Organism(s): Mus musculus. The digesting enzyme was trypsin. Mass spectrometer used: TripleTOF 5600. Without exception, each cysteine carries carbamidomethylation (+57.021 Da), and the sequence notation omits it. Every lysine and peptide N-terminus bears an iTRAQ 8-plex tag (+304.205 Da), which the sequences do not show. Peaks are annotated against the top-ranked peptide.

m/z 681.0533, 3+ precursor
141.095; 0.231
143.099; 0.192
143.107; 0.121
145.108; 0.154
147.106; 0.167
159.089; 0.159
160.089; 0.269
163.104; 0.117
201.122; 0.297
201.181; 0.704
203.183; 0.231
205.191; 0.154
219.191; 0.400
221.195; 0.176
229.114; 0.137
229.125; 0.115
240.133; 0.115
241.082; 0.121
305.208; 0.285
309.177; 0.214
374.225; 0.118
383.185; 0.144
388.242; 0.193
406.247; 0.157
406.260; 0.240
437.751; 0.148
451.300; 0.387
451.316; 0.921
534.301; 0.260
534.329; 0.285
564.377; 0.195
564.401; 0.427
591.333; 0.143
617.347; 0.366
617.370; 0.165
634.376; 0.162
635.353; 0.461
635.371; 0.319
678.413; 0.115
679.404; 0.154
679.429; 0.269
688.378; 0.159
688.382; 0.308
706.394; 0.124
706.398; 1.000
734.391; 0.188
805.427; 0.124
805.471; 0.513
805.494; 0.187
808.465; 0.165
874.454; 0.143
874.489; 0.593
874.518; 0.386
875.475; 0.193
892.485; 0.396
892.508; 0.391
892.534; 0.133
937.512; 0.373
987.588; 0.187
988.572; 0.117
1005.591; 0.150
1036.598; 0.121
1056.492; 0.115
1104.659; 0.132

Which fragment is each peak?
706.398 = b(4) | 451.316 = y(1) | 874.489 = b(6)-H2O | 805.471 = b(5) | 564.401 = y(2) | 892.508 = b(6) | 937.512 = y(5) | 617.347 = b(3)-H2O | 635.371 = b(3) | 688.382 = b(4)-H2O | 201.122 = internal-SI | 534.329 = b(2) | 679.429 = y(3) | 406.260 = b(1) | 875.475 = b(6)-NH3 | 987.588 = b(7)-H2O | 808.465 = y(4) | 1005.591 = b(7) | 1104.659 = b(8) | 1036.598 = y(6) | 988.572 = b(7)-NH3 | 678.413 = a(4)

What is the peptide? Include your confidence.
TQTAVSIVEEDLK, very high

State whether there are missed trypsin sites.
No, none.

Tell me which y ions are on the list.
y1, y2, y3, y4, y5 and y6.

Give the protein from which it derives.
Transport and Golgi organization protein 1 homolog (Mia3, Q8BI84), residues 1487 to 1499.